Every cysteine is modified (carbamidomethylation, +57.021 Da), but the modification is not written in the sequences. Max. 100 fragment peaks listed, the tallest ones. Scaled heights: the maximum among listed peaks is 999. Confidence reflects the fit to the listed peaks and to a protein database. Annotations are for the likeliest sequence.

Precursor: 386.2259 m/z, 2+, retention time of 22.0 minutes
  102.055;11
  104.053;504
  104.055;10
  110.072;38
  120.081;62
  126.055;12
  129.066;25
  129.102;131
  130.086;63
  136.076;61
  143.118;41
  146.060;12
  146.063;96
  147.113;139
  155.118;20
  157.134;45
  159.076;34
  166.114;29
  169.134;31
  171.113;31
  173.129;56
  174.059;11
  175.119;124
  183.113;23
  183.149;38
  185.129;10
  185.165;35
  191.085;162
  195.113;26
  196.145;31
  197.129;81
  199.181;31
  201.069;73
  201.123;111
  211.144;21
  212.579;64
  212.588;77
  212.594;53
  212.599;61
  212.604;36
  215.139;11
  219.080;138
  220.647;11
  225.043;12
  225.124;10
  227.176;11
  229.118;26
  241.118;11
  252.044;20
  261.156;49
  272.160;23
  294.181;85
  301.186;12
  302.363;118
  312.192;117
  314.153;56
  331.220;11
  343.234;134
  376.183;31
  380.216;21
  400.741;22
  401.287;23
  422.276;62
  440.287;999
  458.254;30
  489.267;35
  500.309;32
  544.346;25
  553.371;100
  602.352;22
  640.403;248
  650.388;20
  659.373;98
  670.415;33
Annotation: 104.053: immonium M; 129.102: y_1-H2O; 130.086: y_1-NH3; 147.113: y_1; 169.134: int. PV-CO; 173.129: int. SI-CO; 183.113: int. SI-H2O; 183.149: int. IP-CO; 191.085: a_2; 195.113: int. PP; 197.129: int. PV; 201.069: b_2-H2O; 201.123: int. SI; 211.144: int. IP; 219.080: b_2; 220.647: y_4 2+; 294.181: int. PPV; 312.192: y_6-NH3 2+; 314.153: b_3-H2O; 343.234: y_3; 422.276: y_4-H2O; 440.287: y_4; 553.371: y_5; 640.403: y_6
Call: MSIPPVK
ID confidence: confident, 99%
Close rivals: nothing close
PTMs: none
Formula: C35H62N8O9S
Theoretical neutral mass: 770.4360 Da
Error: +1.6 ppm
Bond coverage: 5 of 6
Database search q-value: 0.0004
Measured neutral mass: 770.437 Da
Cleavage: one end was not made by the enzyme
Stretches of unproven order: P5-V6

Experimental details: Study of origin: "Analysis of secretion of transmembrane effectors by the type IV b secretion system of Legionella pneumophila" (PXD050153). The analysed material came from Legionella pneumophila. The peptides come from proteins digested with trypsin. Measured on Q Exactive (HCD).